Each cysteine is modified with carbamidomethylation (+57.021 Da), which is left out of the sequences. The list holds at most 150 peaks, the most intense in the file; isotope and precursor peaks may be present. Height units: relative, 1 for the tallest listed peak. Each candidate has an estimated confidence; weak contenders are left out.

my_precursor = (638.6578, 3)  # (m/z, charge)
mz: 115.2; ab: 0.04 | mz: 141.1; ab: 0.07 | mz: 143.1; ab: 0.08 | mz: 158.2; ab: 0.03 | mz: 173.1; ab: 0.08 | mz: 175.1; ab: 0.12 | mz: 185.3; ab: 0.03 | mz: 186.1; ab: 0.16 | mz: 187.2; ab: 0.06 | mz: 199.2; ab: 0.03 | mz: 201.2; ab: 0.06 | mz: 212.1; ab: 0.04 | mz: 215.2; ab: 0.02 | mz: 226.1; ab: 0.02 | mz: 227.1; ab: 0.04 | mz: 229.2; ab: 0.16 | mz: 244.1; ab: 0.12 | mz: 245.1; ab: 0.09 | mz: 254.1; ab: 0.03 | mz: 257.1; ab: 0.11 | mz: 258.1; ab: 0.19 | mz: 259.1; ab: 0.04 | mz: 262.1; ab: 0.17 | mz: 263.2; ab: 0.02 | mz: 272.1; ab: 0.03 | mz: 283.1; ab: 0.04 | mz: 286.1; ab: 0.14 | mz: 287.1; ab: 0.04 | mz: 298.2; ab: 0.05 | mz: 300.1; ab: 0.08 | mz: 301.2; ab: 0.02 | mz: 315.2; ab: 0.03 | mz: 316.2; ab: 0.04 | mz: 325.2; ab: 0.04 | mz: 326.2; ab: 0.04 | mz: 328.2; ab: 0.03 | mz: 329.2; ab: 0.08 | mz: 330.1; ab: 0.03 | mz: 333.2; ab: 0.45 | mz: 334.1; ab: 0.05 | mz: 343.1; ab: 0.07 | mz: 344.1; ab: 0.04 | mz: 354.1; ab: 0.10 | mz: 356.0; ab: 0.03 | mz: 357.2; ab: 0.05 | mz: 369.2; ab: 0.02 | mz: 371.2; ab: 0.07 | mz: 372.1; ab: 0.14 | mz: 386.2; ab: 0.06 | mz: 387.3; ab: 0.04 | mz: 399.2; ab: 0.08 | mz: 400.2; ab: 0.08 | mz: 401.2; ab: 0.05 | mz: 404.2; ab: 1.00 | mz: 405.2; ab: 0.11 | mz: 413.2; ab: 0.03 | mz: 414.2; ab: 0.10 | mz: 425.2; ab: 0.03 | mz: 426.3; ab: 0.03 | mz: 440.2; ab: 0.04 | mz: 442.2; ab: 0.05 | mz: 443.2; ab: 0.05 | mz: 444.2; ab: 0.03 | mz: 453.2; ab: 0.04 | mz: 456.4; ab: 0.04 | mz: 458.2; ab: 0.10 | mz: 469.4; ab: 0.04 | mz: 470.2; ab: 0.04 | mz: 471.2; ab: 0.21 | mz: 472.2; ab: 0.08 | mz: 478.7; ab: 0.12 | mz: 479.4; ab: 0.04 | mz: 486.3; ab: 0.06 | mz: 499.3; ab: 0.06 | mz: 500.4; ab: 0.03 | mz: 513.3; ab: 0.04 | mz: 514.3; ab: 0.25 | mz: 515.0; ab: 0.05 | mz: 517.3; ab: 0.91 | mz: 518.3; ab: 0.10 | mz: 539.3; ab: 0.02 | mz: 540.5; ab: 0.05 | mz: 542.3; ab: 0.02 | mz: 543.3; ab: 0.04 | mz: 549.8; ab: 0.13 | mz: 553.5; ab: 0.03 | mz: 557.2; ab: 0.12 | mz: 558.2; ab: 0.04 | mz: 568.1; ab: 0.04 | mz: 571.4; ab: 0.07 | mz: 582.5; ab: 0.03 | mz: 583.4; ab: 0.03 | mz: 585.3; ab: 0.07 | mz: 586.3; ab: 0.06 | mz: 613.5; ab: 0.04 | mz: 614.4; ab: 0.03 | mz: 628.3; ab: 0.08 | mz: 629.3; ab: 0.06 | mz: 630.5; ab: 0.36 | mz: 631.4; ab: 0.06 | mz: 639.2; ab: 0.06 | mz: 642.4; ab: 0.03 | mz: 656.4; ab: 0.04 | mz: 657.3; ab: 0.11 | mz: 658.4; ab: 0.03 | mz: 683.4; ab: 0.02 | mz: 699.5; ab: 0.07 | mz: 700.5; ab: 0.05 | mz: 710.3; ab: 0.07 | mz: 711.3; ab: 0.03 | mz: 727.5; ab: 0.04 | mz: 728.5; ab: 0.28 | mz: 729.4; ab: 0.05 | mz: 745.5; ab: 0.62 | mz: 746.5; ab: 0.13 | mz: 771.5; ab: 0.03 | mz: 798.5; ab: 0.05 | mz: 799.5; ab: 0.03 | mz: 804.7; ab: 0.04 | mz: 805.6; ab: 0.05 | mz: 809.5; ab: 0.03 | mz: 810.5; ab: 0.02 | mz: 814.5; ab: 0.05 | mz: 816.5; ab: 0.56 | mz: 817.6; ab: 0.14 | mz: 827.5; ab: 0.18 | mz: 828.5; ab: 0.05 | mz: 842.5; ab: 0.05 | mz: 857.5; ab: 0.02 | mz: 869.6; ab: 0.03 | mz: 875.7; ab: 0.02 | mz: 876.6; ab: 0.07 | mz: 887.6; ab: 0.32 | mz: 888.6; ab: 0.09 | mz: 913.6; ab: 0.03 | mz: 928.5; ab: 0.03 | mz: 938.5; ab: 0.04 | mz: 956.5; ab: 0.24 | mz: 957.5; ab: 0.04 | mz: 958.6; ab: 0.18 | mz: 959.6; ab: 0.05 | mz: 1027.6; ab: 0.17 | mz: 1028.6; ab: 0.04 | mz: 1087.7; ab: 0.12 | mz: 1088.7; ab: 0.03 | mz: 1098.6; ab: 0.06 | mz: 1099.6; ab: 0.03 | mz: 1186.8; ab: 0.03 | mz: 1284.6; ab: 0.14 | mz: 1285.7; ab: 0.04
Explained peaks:
| m/z | ion |
|---|---|
| 175.1 | y1 |
| 186.1 | b3 |
| 229.2 | a4 |
| 244.1 | y2-H2O |
| 257.1 | b4 |
| 262.1 | y2 |
| 315.2 | y3-H2O |
| 329.2 | b8^2 |
| 333.2 | y3 |
| 372.1 | b5 |
| 404.2 | y4 |
| 405.2 | y4 iso1 |
| 414.2 | b10^2 |
| 453.2 | b6-H2O |
| 471.2 | b6 |
| 472.2 | b6 iso1 |
| 478.7 | b11^2 |
| 499.3 | y5-H2O |
| 514.3 | b12^2 |
| 517.3 | y5 |
| 518.3 | y5 iso1 |
| 549.8 | b13^2 |
| 630.5 | y6 |
| 631.4 | y6 iso1 |
| 657.3 | b8 |
| 658.4 | b8 iso1 |
| 727.5 | y7-H2O |
| 728.5 | b9 or y7-NH3 |
| 745.5 | y7 |
| 746.5 | y7 iso1 |
| 798.5 | y8-H2O |
| 816.5 | y8 |
| 817.6 | y8 iso1 |
| 827.5 | b10 |
| 828.5 | b10 iso1 |
| 887.6 | y9 |
| 888.6 | y9 iso1 |
| 956.5 | b11 |
| 957.5 | b11 iso1 |
| 958.6 | y10 |
| 959.6 | y10 iso1 |
| 1027.6 | b12 |
| 1028.6 | b12 iso1 |
| 1087.7 | y11 |
| 1088.7 | y11 iso1 |
| 1098.6 | b13 |
| 1099.6 | b13 iso1 |
| 1186.8 | y12 |
| 1284.6 | b15 |
| 1285.7 | b15 iso1 |
Peptide: GGAADVDAAVEAAADLLAASR, 99%
Molecular formula: C79H132N24O31 | Theoretical neutral mass: 1912.9490 Da | Taxon: Methylorubrum extorquens | Precursor neutral mass: 1912.952 Da | Residues whose order the peaks leave open: G1-A3, D7-A8

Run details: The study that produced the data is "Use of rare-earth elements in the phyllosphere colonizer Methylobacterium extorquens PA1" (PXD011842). The material is from Methylorubrum extorquens PA1. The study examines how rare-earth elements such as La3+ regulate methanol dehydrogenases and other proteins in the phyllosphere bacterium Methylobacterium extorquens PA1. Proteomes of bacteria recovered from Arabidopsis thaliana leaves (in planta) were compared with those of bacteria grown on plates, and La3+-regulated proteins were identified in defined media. Experimental condition: strain: PA1; material: bacterial cells. Protease: trypsin. Tandem mass spectra were obtained on Orbitrap Fusion by means of HCD fragmentation. Expect fragment mass errors of up to 0.5 m/z.